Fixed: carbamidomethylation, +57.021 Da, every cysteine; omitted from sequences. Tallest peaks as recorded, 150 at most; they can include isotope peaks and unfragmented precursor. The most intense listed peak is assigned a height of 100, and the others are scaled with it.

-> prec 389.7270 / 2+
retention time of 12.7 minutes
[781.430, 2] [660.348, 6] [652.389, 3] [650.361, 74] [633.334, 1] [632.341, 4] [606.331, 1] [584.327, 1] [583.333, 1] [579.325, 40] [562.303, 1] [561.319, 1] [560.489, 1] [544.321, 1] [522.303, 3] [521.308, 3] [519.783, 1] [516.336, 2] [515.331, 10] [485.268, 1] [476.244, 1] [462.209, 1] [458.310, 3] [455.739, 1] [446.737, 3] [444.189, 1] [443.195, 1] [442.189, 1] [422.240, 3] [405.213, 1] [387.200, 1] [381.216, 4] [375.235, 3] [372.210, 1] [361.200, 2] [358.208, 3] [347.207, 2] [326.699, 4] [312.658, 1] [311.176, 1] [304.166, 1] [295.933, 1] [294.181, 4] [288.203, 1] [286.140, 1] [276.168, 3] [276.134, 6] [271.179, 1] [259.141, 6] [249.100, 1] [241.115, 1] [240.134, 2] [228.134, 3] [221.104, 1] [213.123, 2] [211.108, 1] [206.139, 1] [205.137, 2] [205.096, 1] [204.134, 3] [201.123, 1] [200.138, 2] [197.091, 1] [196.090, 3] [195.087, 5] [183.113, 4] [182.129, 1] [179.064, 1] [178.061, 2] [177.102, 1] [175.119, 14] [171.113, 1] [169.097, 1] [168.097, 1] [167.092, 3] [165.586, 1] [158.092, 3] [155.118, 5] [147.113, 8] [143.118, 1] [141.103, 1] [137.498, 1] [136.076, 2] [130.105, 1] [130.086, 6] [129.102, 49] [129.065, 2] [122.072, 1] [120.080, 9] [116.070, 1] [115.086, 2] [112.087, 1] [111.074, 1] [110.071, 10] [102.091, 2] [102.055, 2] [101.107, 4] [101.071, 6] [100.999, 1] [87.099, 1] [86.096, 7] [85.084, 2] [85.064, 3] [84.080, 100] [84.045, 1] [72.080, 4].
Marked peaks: 147.113 y1 +K | 294.181 y2 +F | 422.240 y4 +GA | 521.308 y5 +V | 485.268 b5 | 632.341 b6 +F | 129.102 y1-H2O | 130.086 y1-NH3 | 276.168 y2-H2O | 347.207 y3-H2O | 405.213 y4-NH3 | 240.134 b2-H2O | 241.115 b2-NH3 | 101.107 a1 | 381.216 precursor-NH3(2+) | 228.134 int VGA | 276.134 int GAF | 286.140 int EVG | 72.080 immonium V | 84.045 immonium E-H2O | 84.080 immonium K-NH3 | 102.055 immonium E | 120.080 immonium F | 85.084 immonium K-NH3 13C | 130.105 y1-H2O 13C
Ranked matches: {"KEVGAFK": "99%"}
Modifications: none; Chemical formula: C36H59N9O10; Error: +1.2 ppm; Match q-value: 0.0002; Source protein: Immune mapped protein 2 N-terminal domain-containing protein (TGME49_225940, S8F0U5); Taxon: Toxoplasma gondii; Order not shown by the fragments: K1-E2, G4-A5

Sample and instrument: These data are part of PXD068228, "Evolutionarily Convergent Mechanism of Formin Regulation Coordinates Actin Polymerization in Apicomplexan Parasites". Sample from Toxoplasma gondii ME49. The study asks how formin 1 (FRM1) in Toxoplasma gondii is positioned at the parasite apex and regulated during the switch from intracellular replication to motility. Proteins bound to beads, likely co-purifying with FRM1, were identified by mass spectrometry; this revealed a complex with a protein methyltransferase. Sample details: strain: ME49; extract: in-gel tryptic digest. Enzyme used for proteolysis: trypsin. The measurements were made on Orbitrap Eclipse.